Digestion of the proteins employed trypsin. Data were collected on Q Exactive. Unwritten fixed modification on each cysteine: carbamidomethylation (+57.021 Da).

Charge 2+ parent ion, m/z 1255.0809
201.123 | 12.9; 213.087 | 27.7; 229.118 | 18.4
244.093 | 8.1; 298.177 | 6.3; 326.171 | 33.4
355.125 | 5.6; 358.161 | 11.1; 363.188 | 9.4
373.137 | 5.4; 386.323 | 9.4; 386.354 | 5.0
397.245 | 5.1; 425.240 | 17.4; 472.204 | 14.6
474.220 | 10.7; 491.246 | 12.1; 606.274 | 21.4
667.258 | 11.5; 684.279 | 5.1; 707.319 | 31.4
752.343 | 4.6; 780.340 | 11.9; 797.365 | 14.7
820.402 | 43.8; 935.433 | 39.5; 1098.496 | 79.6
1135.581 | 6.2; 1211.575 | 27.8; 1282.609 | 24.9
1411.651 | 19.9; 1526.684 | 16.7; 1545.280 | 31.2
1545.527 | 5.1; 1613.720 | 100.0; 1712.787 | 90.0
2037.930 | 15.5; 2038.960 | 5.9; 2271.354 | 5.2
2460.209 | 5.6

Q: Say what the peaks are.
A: 363.188 [y3], 491.246 [y4], 606.274 [y5], 707.319 [y6], 820.402 [y7], 935.433 [y8], 1211.575 [y10], 1282.609 [y11], 1526.684 [y13], 1613.720 [y14], 1712.787 [y15], 2037.930 [y18], 229.118 [b2], 358.161 [b3], 472.204 [b4], 684.279 [b6], 797.365 [b7], 1098.496 [b10], 1411.651 [b13], 474.220 [y4-NH3], 667.258 [b6-NH3], 780.340 [b7-NH3], 201.123 [a2], 213.087 [int. PD], 244.093 [int. EN], 326.171 [int. PDI], 355.125 [int. EEN-H2O], 373.137 [int. EEN], 425.240 [int. PDIV]

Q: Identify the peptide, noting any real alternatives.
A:
1. VEENPDIVSDEAIYDLTDQTDK	99%

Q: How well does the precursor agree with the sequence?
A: The mass error is +3.2 ppm, as the calculated m/z is 1255.0768.

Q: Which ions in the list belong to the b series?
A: b2, b3, b4, b6, b7, b10 and b13.

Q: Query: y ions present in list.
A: y3, y4, y5, y6, y7, y8, y10, y11, y13, y14, y15 and y18.

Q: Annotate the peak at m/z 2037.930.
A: The peak at m/z 2037.930 comes from y18, that is, the last 18 residues (PDIVSDEAIYDLTDQTDK), charge 1+.